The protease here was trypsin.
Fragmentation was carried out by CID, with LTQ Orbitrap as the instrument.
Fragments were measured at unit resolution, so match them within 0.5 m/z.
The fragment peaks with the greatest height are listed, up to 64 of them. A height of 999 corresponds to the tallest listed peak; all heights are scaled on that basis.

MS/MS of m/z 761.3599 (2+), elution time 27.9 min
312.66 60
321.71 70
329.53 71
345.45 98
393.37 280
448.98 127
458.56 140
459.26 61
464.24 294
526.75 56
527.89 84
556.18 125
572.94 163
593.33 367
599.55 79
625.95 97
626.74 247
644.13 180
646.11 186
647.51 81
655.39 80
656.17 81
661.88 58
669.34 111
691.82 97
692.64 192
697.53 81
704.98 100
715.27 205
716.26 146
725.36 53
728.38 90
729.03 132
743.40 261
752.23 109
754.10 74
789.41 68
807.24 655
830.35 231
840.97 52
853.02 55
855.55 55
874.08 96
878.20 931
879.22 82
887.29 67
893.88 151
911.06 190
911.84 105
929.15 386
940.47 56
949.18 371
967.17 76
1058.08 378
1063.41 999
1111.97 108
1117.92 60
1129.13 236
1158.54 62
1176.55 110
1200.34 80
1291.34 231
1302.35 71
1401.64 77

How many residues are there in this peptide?
Residues: 14.

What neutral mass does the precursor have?
1520.705 Da = 2 × (m/z − 1.00728).

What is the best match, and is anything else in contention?
  MVDLNAADVEAAM(ox)R - high, 99%

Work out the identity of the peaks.
ion	m/z
b4	459.26
y4	464.24
b5-17	556.18
b5	572.94
y5	593.33
b6	644.13
y12^2+	646.11
b7	715.27
parent-18^2+	752.23
y7-18	789.41
y7	807.24
b8	830.35
y8	878.20
y8 isotope	879.22
b9	929.15
y9	949.18
b10	1058.08
y10	1063.41
y11-18	1158.54
y11	1176.55
b12	1200.34
y12	1291.34

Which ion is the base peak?
The identity of the m/z 1063.41 peak is y10: the last 10 residues (NAADVEAAMR), charge 1+.

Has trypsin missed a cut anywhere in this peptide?
Missed cleavages: none.